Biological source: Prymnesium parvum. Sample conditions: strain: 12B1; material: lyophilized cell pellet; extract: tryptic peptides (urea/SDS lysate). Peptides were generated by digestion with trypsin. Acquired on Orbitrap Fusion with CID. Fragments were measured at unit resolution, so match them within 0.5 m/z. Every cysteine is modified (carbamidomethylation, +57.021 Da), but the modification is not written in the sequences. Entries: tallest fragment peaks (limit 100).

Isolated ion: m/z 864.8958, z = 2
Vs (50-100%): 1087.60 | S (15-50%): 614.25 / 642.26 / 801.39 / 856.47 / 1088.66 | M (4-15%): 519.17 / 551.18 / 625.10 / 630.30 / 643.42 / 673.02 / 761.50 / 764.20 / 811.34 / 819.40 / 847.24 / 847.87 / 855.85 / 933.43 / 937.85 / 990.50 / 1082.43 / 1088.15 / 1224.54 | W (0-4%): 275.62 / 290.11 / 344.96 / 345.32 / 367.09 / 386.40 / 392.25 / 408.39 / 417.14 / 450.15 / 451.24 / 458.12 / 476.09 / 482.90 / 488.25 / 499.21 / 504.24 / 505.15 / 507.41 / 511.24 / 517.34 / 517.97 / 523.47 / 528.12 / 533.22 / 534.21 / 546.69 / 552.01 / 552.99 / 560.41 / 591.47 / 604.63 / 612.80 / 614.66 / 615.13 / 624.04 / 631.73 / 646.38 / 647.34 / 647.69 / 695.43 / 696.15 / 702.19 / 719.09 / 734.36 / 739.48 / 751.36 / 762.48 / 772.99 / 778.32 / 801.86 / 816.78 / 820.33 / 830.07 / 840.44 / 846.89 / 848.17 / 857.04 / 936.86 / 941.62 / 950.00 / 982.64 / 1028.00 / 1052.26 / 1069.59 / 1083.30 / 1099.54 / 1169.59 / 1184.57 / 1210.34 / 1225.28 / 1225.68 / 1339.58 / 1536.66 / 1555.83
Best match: ALCCHPGATNSGLQSR
P(correct): 0.99
Mods: only the fixed ones
Molecular formula: C68H113N25O24S2
Mass error: -3.5 ppm
Cleavages seen: 9 of 15
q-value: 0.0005
Protein match: Protochlorophyllide reductase (AB1Y20_000445, A0AB34K4W9)
Location: 258-273
Taxon: Prymnesium parvum
Stretches of unproven order: A1-L2, A8-T9, G12-L13, Q14-R16
Explained peaks:
505.15 → b_4
560.41 → y_5
612.80 → y_12^2
614.25 → a_5
630.30 → y_6-17
642.26 → b_5
643.42 → b_5 13C
647.34 → y_6
761.50 → y_7
762.48 → y_7 13C
772.99 → y_14^2
778.32 → b_7-18
855.85 → p-18^2
933.43 → y_9
990.50 → y_10
1069.59 → y_11-18
1082.43 → b_10
1083.30 → b_10 13C
1087.60 → y_11
1169.59 → b_11
1224.54 → y_12
1339.58 → b_13